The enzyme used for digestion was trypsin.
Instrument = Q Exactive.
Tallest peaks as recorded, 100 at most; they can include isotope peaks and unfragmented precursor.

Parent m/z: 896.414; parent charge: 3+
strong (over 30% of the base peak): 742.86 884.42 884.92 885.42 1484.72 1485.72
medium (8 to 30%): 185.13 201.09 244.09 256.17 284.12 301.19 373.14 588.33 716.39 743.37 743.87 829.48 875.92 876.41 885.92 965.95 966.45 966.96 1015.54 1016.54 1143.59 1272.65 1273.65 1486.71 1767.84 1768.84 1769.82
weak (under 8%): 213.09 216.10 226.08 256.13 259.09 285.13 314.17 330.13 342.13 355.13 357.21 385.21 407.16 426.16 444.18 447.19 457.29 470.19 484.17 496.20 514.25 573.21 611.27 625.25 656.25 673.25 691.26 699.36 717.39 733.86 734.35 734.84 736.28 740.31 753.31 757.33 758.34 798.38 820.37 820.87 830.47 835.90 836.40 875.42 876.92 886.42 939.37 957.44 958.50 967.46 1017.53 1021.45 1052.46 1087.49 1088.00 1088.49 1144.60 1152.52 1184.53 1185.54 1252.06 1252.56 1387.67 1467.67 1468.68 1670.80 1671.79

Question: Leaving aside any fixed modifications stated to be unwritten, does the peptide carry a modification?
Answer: Modifications to report: none.

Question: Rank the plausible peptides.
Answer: ALAEENEYPGEPDEQGEIQMRPGK
Reliability: 99%
Could also be: none

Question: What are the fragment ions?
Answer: y16++ (884.42), y16++ M+1 (884.92), y13 (1484.72), y16++ M+2 (885.42), y13 M+1 (1485.72), y13++ (742.86), y17++ (965.95), y17++ M+1 (966.45), b2 (185.13), y13++ M+1 (743.37), y16 M+1 (1768.84), internal PGE (284.12), y9 (1015.54), b3 (256.17), y11 (1272.65), y16 (1767.84), y6 (716.39), y7 (829.48), y9 M+1 (1016.54), y17++ M+2 (966.96), y13 M+2 (1486.71), y10 (1143.59), internal EN (244.09), y3 (301.19), internal AE (201.09), y16-H2O++ M+1 (875.92), internal EEN (373.14), y13++ M+2 (743.87), y5 (588.33), y16++ M+3 (885.92), y11 M+1 (1273.65), internal AEE (330.13), internal EEN-H2O (355.13), internal EYPG (447.19), y4 (457.29), y10 M+1 (1144.60), y13-NH3++ (734.35), y16-H2O++ (875.42), internal NEY (407.16), y19++ M+2 (1088.49), internal EN-H2O (226.08), internal EPD (342.13), y6 M+1 (717.39), y15++ (835.90), y19++ M+1 (1088.00), b4 (385.21), internal PDEQ (470.19), b7 (757.33), b7-NH3 (740.31), internal PGEPDE (625.25), y7 M+1 (830.47), y22++ M+1 (1252.56), y15++ M+1 (836.40), y19++ (1087.49), internal LAE (314.17), b6-NH3 (611.27), y12 (1387.67), y17++ M+3 (967.46), internal PDEQGE (656.25), y14-H2O++ (798.38), b5 (514.25), internal EE (259.09), y13-H2O++ (733.86), internal PD (213.09), internal PGE M+1 (285.13), y17-NH3++ (957.44), a4 (357.21), internal EN-CO (216.10), y6-NH3 (699.36), internal AEEN (444.18), b7 M+1 (758.34), y22++ (1252.06)

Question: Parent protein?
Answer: quinol--cytochrome-c reductase (FUG_LOCUS145488, A0A4E9DXK9, Gibberella zeae), residues 176 to 199.